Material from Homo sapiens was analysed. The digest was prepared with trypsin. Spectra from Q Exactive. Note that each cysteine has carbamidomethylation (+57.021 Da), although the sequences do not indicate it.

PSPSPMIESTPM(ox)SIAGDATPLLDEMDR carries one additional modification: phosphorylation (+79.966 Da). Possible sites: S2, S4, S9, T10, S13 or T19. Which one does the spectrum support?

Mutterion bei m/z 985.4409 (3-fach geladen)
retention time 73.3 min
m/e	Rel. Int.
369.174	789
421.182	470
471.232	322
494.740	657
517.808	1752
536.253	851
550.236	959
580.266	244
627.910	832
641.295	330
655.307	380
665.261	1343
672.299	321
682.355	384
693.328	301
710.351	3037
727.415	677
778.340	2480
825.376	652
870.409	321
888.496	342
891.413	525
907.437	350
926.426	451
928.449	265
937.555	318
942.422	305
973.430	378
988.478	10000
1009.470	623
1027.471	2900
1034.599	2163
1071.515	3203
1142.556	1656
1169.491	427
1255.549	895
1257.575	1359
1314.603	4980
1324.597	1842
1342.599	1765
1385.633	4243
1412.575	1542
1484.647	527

The site of modification is T19; the peptide is PSPSPMIESTPM(ox)SIAGDAT(ph)PLLDEMDR. With the modification on T19 there is a fit to y9+ at 1169.491 and y12+ at 1412.575; with it on S13 there is not. Placement on T19 fits b10+ at 1027.471, y9+ at 1169.491 and y12+ at 1412.575; placement on T10 does not. b9+ at 926.426, b10+ at 1027.471 and y12+ at 1412.575: consistent with T19, not with S9.

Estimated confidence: 99%
Peak assignments:
b4+: 369.174
y3+: 421.182
y8++: 494.740
y9-H3PO4++: 536.253
y4+: 550.236
internal PSPMIE: 655.307
y5+: 665.261
a7+: 682.355
y13-H3PO4++: 693.328
b7+: 710.351
y6+: 778.340
y7+: 891.413
b9+: 926.426
y8+: 988.478
b10-H2O+: 1009.470
b10+: 1027.471
y9-H3PO4+: 1071.515
y10-H3PO4+: 1142.556
y9+: 1169.491
y11-H3PO4+: 1257.575
y12-H3PO4+: 1314.603
y13-H3PO4+: 1385.633
y12+: 1412.575